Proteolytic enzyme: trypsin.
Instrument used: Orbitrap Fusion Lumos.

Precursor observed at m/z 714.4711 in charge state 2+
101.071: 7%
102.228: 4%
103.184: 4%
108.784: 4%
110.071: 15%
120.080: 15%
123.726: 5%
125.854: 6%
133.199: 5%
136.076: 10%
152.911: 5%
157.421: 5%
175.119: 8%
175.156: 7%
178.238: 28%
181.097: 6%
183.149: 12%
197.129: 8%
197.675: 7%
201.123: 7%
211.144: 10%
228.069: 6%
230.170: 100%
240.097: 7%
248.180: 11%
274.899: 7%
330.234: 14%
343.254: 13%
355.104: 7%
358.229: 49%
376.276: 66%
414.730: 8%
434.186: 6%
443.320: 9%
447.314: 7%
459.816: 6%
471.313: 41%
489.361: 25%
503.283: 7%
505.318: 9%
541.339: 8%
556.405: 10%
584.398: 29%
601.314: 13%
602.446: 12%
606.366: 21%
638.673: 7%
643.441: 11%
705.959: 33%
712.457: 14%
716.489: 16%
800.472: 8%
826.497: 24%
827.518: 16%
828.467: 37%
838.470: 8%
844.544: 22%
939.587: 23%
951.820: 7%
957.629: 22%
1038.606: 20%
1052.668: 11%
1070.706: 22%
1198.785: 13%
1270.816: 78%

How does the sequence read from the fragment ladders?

The uncharged mass of the precursor at m/z 714.4711 (2+) is 1426.928 Da.

y ladder (C-terminus first), start = water + proton (19.018):
y1 376.276: +357.258 = K(+229.16)
y2 489.361: +113.085 = L/I
y3 602.446: +113.085 = L/I
y4 716.489: +114.043 = N
y5 844.544: +128.055 = Q
y6 957.629: +113.085 = L/I
y7 1070.706: +113.077 = L/I
End of the y ladder to MH+: 357.23 = Q with the terminal +229.16

b fragments, read from the N-terminus, starting with one proton (1.007):
b1 358.229: +357.222 = Q with the terminal +229.16
b2 471.313: +113.084 = L/I
b3 584.398: +113.085 = L/I
b4 712.457: +128.059 = Q
b5 826.497: +114.040 = N
b6 939.587: +113.090 = L/I
b7 1052.668: +113.081 = L/I
Step from the final b ion to the whole peptide (MH+ - H2O): 357.26 = K(+229.16)

Result: [TMT6plex]-QLIQNLLK[TMT6plex], 1426.928 Da (calculated). The ladders do not distinguish L from I.

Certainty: 0.95
Fragment matches:
101.071 imm Q
230.170 whole tag
330.234 a1
358.229 b1
376.276 y1
443.320 a2
471.313 b2
489.361 y2
556.405 a3
584.398 b3
602.446 y3
705.959 p-NH3++
712.457 b4
716.489 y4
826.497 b5
827.518 y5-NH3
844.544 y5
939.587 b6
957.629 y6
1052.668 b7
1070.706 y7